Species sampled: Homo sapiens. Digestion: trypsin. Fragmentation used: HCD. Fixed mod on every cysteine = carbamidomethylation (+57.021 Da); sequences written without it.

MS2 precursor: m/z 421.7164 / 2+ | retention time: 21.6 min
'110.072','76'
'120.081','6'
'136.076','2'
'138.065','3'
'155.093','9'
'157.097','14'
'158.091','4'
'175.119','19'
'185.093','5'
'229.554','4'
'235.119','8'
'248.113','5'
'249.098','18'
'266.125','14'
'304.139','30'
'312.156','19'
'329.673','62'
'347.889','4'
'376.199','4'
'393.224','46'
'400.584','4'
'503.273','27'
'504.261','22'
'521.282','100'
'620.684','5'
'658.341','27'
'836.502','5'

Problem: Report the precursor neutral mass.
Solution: 841.418 Da = 2 × (m/z − 1.00728).

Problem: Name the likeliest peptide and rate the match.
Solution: SPHQAFR
How sure: probable, 95%
Could also be: -

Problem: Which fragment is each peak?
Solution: imm. H = 110.072; imm. F = 120.081; a2 = 157.097; y1-NH3 = 158.091; y1 = 175.119; b2 = 185.093; internal PH = 235.119; internal HQ = 266.125; b3-H2O = 304.139; y5++ = 329.673; y3-NH3 = 376.199; y3 = 393.224; y4-H2O = 503.273; y4-NH3 = 504.261; y4 = 521.282; y5 = 658.341

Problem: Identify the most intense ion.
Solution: m/z 521.282 is identified as y4, representing the last 4 residues (QAFR), charge 1+.